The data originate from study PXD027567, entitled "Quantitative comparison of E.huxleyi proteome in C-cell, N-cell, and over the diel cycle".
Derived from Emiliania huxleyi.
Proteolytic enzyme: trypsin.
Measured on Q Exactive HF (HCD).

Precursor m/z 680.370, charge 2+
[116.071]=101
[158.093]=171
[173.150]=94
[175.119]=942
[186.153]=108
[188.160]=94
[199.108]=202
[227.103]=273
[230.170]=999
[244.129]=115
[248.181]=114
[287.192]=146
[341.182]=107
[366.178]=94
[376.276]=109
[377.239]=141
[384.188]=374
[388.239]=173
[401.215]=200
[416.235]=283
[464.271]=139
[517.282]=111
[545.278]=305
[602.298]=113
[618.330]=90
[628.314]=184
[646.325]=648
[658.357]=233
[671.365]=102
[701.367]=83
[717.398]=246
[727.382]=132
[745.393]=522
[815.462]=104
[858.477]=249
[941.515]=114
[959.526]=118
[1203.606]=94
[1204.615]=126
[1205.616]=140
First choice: [TMT6plex]-GEETVLTPER (high)
Calculated mass: 1358.7244 Da
Intensity explained: 77%
Bonds covered: 8 of 9
Measured neutral mass: 1358.725 Da
Order not fixed by the main ion series: P8-E9
Peak annotations: 230.170 [tag ion], 175.119 [y1], 646.325 [b4], 745.393 [b5], 384.188 [y3-17], 545.278 [b3], 416.235 [b2], 227.103 [int PE], 858.477 [b6], 717.398 [a5], 199.108 [int TP], 401.215 [y3], 628.314 [b4-18], 388.239 [a2], 158.093 [y1-17], 287.192 [b1], 727.382 [b5-18], 959.526 [b7], 941.515 [b7-18], 517.282 [a3], 815.462 [y7], 671.365 [precursor-18^2], 618.330 [a4]